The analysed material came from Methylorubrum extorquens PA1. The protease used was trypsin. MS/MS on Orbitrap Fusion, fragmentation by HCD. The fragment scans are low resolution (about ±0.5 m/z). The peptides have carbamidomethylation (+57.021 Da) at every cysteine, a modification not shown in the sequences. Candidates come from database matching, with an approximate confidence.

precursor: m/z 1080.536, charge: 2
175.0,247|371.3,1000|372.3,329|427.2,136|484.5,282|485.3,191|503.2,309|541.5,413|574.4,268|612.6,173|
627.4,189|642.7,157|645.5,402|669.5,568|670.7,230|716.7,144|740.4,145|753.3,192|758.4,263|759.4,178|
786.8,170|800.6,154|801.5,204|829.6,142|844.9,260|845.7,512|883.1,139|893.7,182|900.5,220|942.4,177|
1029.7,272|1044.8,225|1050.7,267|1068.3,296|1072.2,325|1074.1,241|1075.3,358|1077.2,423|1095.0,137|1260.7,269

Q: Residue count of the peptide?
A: Residue count: 23.

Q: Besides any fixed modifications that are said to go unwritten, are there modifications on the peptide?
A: Yes, the peptide carries oxidation on M14.

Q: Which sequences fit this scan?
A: DMGGAAAALAAAEM[Oxidation]IMGAGLPVR
Confidence: 95%
Also possible: DMGGAAAALAAAEMIM[Oxidation]GAGLPVR 5%
Too few site-determining ions to place the modification firmly.

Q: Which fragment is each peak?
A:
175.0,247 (y1)|371.3,1000 (y3)|372.3,329 (y3 13C)|427.2,136 (?)|484.5,282 (y4)|485.3,191 (?)|503.2,309 (b6)|541.5,413 (y5)|574.4,268 (b7)|612.6,173 (y6)|
627.4,189 (b8-H2O)|642.7,157 (?)|645.5,402 (b8)|669.5,568 (y7)|670.7,230 (?)|716.7,144 (?)|740.4,145 (b9-H2O)|753.3,192 (?)|758.4,263 (b9)|759.4,178 (?)|
786.8,170 (?)|800.6,154 (y8)|801.5,204 (a10)|829.6,142 (b10 or y17^2)|844.9,260 (?)|845.7,512 (?)|883.1,139 (?)|893.7,182 (?)|900.5,220 (b11)|942.4,177 (?)|
1029.7,272 (?)|1044.8,225 (?)|1050.7,267 (?)|1068.3,296 (?)|1072.2,325 (?)|1074.1,241 (?)|1075.3,358 (?)|1077.2,423 (?)|1095.0,137 (?)|1260.7,269 (y12)

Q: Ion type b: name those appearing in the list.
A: b6, b7, b8, b9 and b11.

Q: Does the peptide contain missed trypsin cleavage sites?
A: The peptide contains none.

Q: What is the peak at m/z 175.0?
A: The peak at m/z 175.0 belongs to y1, i.e. the last residue (R), charge 1+.

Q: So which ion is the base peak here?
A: The ion y3 gives the peak at m/z 371.3; it corresponds to the last 3 residues (PVR), charge 1+.